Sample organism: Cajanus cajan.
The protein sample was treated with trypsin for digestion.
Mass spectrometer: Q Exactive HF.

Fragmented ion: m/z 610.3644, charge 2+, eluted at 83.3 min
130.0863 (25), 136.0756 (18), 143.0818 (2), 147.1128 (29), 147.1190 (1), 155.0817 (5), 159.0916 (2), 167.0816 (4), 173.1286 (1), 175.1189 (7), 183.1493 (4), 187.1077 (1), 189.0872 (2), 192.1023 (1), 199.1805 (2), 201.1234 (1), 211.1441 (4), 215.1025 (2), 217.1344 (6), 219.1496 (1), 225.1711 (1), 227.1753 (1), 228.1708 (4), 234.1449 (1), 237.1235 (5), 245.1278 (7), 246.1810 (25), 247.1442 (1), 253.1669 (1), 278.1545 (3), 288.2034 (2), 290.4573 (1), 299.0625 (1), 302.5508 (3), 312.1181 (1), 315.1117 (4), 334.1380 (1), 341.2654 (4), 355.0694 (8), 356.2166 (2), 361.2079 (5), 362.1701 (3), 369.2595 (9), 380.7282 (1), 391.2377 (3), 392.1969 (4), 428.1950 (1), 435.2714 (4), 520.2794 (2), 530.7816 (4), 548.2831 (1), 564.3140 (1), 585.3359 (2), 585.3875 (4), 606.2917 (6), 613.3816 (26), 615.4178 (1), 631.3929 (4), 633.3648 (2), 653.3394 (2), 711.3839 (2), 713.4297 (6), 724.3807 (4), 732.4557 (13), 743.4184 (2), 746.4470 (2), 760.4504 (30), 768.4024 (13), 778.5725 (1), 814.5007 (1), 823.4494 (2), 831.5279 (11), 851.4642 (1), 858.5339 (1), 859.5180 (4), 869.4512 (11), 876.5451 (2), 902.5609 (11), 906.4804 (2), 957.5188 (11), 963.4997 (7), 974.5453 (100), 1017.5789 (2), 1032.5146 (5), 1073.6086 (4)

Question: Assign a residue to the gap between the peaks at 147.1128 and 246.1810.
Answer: Taking the difference yields 99.0682, in agreement with valine (V), residue mass 99.0684.

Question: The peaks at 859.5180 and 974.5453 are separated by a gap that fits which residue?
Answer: Here the gap is 115.0273, a match for aspartate (D) with its residue mass of 115.0269.

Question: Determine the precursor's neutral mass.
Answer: (m/z − 1.00728) × 2 = 1218.714 Da.

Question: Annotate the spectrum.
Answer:
m/z 147.1128: y1
m/z 246.1810: y2
m/z 361.2079: y3
m/z 851.4642: y7
m/z 369.2595: b3
m/z 613.3816: b5
m/z 760.4504: b6
m/z 380.7282: b6++
m/z 859.5180: b7
m/z 974.5453: b8
m/z 1073.6086: b9
m/z 130.0863: y1-NH3
m/z 228.1708: y2-H2O
m/z 253.1669: b2-NH3
m/z 743.4184: b6-NH3
m/z 957.5188: b8-NH3
m/z 341.2654: a3
m/z 585.3875: a5
m/z 732.4557: a6
m/z 831.5279: a7
m/z 187.1077: internal-VD-CO
m/z 215.1025: internal-VD
m/z 217.1344: internal-PF-CO
m/z 219.1496: internal-FV-CO
m/z 245.1278: internal-PF
m/z 247.1442: internal-FV
m/z 362.1701: internal-FVD
m/z 392.1969: internal-PFF
m/z 606.2917: internal-PFFVD

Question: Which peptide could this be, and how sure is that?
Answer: RLVPFFVDVK [very high, 99%]
Likely interfering peptide: STYTGFELFR, charge 2, m/z 610.80; its peaks: y1 175.1189, b2 189.0872, y3 435.2714, y4 564.3140, y5 711.3839, y6 768.4024, y7 869.4512, y8 1032.5146